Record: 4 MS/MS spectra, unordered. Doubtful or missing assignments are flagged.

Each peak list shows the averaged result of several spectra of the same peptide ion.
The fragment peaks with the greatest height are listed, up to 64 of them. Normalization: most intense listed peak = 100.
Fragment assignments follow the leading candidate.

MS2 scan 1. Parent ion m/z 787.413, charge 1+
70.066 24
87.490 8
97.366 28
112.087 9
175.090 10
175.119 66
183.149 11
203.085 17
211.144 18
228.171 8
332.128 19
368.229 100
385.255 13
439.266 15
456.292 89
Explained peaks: 175.119 y(1) +R, 385.255 y(3) +PL, 456.292 y(4) +A, 203.085 b(2) +AM, 332.128 b(3) +E, 439.266 y(4)-NH3, 175.090 a(2), 183.149 int(PL-CO), 211.144 int(PL), 70.066 immonium P, 112.087 immonium R-NH3
Top candidate: AMEAPLR - 0.99
Chemical formula: C33H58N10O10S | Residues whose order the peaks leave open: A1-M2, P5-L6

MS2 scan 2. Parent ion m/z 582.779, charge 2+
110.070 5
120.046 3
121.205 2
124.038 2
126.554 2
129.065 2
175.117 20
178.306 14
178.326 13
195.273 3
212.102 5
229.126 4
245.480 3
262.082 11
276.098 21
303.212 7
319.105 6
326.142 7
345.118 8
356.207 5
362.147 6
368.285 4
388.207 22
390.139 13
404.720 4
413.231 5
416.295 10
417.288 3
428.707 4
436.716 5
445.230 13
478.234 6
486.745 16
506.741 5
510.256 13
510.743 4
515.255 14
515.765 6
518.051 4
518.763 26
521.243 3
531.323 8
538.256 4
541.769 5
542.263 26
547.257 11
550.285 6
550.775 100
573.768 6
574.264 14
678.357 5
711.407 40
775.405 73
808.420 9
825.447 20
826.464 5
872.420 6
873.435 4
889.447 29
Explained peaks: 175.117 y(1) +R, 303.212 y(2) +K, 416.295 y(3) +L, 531.323 y(4) +D, 678.357 y(5) +M[Oxidation], 775.405 y(6) +P, 388.207 y(6)++, 889.447 y(7) +N, 445.230 y(7)++, 547.257 y(9)++ +GM[Oxidation], 129.065 b(2) +AG, 276.098 b(3) +M[Oxidation], 390.139 b(4) +N, 711.407 y(6)-CH4SO, 356.207 y(6)-CH4SO++, 825.447 y(7)-CH4SO, 872.420 y(7)-NH3, 413.231 y(7)-CH4SO++, 436.716 y(7)-NH3++, 515.255 y(9)-CH4SO++, 538.256 y(9)-H2O++, 212.102 b(3)-CH4SO, 326.142 b(4)-CH4SO, 362.147 a(4), 550.775 prec-CH4SO++, 573.768 prec-H2O++, 574.264 prec-NH3++, 262.082 int(M[Oxidation]N), 319.105 int(GM[Oxidation]N), 515.765 y(9)-CH4SO++ M+1, 826.464 y(7)-CH4SO M+1, 873.435 y(7)-NH3 M+1
Top candidate: AGM[Oxidation]NPM[Oxidation]DLKR - 0.99
Chemical formula: C46H81N15O16S2 | Residues whose order the peaks leave open: none

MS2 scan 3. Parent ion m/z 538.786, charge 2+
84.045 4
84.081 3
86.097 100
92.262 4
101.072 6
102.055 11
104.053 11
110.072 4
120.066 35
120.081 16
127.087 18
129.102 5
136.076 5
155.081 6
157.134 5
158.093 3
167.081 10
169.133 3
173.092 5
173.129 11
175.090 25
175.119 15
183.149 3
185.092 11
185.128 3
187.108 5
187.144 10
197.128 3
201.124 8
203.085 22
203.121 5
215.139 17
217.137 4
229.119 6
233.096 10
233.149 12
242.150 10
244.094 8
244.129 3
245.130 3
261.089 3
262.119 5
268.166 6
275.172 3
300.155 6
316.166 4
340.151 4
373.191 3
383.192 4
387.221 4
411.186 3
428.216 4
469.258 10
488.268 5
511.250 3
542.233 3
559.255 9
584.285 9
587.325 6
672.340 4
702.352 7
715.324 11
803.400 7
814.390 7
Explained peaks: 120.066 y(1) +T, 233.149 y(2) +L, 203.085 b(2) +AM, 316.166 b(3) +L, 559.255 b(5) +QD, 672.340 b(6) +I, 102.055 y(1)-H2O, 215.139 y(2)-H2O, 387.221 y(4)-H2O, 542.233 b(5)-NH3, 175.090 a(2), 155.081 int(AT-H2O), 157.134 int(IA-CO), 173.092 int(AT), 185.128 int(IA), 201.124 int(DI-CO), 217.137 int(ML-CO), 229.119 int(DI), 242.150 int(LQ), 244.094 int(QD), 245.130 int(ML), 300.155 int(DIA), 373.191 int(MLQ), 428.216 int(QDIA), 84.045 immonium Q-NH3, 86.097 immonium L/I, 101.072 immonium Q, 104.053 immonium M
Top candidate: AMLQDIATLT - 0.99
Chemical formula: C46H81N11O16S | Residues whose order the peaks leave open: A1-M2, Q4-D5, A7-T8

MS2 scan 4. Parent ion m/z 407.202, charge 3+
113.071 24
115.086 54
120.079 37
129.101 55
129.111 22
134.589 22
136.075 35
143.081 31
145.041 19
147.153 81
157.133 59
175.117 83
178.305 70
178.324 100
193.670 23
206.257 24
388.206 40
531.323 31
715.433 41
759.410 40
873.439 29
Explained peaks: 175.117 y(1) +R, 531.323 y(4) +DLK, 759.410 y(6) +PM, 873.439 y(7) +N, 143.081 b(2) +AA, 115.086 a(2), 129.111 immonium R
Top candidate: AAGM[Oxidation]NPMDLKR - 0.75 or AAGMNPM[Oxidation]DLKR - 0.25
The site of the modification is ambiguous.

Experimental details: The sample comes from Escherichia coli. Precursor fragmentation: HCD.